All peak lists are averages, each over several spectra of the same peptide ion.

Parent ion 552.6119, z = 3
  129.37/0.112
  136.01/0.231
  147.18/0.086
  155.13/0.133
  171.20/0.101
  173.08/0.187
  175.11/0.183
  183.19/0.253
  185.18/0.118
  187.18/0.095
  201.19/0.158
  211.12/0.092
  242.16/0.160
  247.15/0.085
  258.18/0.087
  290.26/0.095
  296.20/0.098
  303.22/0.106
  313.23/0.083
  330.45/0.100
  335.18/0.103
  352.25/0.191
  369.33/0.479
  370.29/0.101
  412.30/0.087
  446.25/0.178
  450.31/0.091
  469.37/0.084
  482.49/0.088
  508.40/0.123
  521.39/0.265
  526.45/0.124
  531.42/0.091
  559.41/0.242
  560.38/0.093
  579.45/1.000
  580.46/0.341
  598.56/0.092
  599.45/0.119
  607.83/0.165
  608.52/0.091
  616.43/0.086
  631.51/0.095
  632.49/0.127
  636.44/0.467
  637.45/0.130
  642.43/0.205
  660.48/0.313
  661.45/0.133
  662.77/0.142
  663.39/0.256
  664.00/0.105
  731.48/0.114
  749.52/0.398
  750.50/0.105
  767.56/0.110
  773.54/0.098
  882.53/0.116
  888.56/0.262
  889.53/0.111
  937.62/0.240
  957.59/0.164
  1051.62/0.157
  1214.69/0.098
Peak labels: {"147.18": "y1", "303.22": "y2", "450.31": "y3", "521.39": "y4", "636.44": "y5", "749.52": "y6", "937.62": "y8", "469.37": "y8++", "1051.62": "y9", "526.45": "y9++", "1214.69": "y10", "607.83": "y10++", "201.19": "b2", "731.48": "y6-H2O", "183.19": "b2-H2O", "296.20": "b3-H2O", "559.41": "b10-H2O++", "173.08": "a2", "136.01": "imm Y", "637.45": "y5 isotope", "750.50": "y6 isotope"}
Best match: EALQYNGMIDAFRK (prob. 99%)
Elemental formula: C73H114N20O22S | Monoisotopic mass: 1654.8137 Da | Bond coverage: 10 of 13 | Order not fixed by the main ion series: E1-A2, L3-Q4, G7-M8

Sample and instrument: The sample is from Zea mays. Which fragmentation method? HCD. Fragment masses are of low resolution, good to about 0.5 m/z.